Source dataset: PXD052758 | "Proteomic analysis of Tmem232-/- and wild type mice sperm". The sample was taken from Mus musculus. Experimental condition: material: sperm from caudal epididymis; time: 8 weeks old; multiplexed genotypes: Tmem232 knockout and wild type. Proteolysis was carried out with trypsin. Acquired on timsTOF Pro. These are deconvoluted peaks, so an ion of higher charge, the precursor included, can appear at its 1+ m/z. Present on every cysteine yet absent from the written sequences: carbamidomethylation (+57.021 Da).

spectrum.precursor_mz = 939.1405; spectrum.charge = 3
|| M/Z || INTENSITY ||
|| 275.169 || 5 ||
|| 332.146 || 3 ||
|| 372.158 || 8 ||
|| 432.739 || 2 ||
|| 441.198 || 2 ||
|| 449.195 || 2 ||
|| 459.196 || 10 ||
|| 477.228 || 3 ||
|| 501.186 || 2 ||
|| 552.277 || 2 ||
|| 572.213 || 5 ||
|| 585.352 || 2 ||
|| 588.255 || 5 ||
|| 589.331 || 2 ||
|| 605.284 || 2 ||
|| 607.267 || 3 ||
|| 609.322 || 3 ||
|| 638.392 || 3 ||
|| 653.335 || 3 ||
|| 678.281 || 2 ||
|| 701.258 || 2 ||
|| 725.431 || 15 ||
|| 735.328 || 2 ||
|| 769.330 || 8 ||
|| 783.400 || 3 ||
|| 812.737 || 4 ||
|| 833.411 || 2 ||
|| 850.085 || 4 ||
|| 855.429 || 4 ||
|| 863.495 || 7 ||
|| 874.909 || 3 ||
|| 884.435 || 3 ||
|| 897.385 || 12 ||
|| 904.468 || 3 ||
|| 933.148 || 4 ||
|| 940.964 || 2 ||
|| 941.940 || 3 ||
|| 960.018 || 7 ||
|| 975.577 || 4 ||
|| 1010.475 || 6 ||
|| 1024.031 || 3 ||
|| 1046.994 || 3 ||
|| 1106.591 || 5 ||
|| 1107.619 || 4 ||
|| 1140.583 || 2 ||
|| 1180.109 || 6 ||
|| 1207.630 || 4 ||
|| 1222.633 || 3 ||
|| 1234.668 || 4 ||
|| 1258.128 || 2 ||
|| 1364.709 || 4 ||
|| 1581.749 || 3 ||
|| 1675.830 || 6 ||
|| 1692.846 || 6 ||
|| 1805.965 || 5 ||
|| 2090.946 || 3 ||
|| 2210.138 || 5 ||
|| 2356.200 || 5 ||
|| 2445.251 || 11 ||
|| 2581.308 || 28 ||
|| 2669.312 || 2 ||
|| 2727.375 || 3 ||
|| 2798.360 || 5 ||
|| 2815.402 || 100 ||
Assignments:
mz,ion
275.169,y2
638.392,y5
725.431,y6
975.577,y8
1234.668,y10
1692.846,y15
1805.965,y16
960.018,y17 2+
1024.031,y18 2+
2210.138,y19
1222.633,y21 2+
2581.308,y22
1364.709,y23 2+
459.196,b4
769.330,b6
897.385,b7
449.195,b7 2+
1010.475,b8
1581.749,b14
2090.946,b18
2669.312,b23
609.322,y10-NH3 2+
1675.830,y15-NH3
588.255,b5-H2O
933.148,precursor-H2O 3+
2815.402,precursor
Best candidate: SFHSFYQLLQGGSEQMLHSLHLQK [99%]
Modifications: none | Precursor error: +3.0 ppm | Share of listed intensity explained: 66% | Cleavages seen: 15 of 23 | Protein: Unconventional myosin-Id (Myo1d, Q5SYD0) | Residues: 200-223